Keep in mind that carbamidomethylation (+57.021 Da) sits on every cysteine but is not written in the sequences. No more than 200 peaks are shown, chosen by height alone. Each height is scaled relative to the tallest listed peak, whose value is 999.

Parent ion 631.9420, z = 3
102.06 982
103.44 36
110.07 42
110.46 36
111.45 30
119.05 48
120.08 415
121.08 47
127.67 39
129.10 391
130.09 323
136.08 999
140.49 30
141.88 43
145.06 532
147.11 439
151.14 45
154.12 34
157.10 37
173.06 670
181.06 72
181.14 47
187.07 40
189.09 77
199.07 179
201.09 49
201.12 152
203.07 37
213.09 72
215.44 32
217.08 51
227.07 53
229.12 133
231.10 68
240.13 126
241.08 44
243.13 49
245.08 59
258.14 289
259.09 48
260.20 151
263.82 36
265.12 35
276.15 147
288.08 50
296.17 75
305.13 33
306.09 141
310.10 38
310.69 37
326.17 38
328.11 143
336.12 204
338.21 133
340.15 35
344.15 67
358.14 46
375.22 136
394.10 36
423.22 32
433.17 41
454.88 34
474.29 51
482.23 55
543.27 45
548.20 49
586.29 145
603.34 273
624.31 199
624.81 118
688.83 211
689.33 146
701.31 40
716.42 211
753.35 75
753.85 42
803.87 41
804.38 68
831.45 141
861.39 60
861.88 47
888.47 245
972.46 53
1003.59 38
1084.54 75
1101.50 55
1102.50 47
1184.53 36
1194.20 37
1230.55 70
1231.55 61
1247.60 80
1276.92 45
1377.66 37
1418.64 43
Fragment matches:
mz,ion
147.11,y1 +K
276.15,y2 +E
423.22,y3 +F
586.29,y4 +Y
701.31,y5 +D
1084.54,y8 +NLR
1247.60,y9 +Y
624.31,y9++
688.83,y10++ +E
753.35,y11++ +E
803.87,y12++ +T
861.39,y13++ +D
173.06,b1 +(carb)-E
288.08,b2 +D
129.10,y1-H2O
130.09,y1-NH3
258.14,y2-H2O
145.06,a1
189.09,DT-CO internal
199.07,DT-H2O internal
213.09,TE-H2O internal
217.08,DT internal
231.10,TE internal
241.08,EE-H2O internal
259.09,EE internal
102.06,immonium E
120.08,immonium F
136.08,immonium Y
121.08,immonium F 13C
624.81,y9++ 13C
689.33,y10++ 13C
753.85,y11++ 13C
804.38,y12++ 13C
861.88,y13++ 13C
Best hit: (carb)-EDTEEYNLRDYFEK
Est. probability: 99%
Modifications: carbamylation on the N-terminus
Chemical formula: C82H116N20O32
Calculated monoisotopic mass: 1892.8065 Da
Share of listed intensity explained: 63%
Bond coverage: 11 of 13
Protein's organism: Homo sapiens
Observed mass: 1892.804 Da
Order not shown by the fragments: N7-R9

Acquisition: Sample organism: Homo sapiens. The sample: material: T lymphocyte nuclei; extract: TiO2 phosphopeptide enrichment; silac mix: resting vs IL-2 stimulated 5 min. Peptides were produced with trypsin as the protease. Ion dissociation was performed by HCD.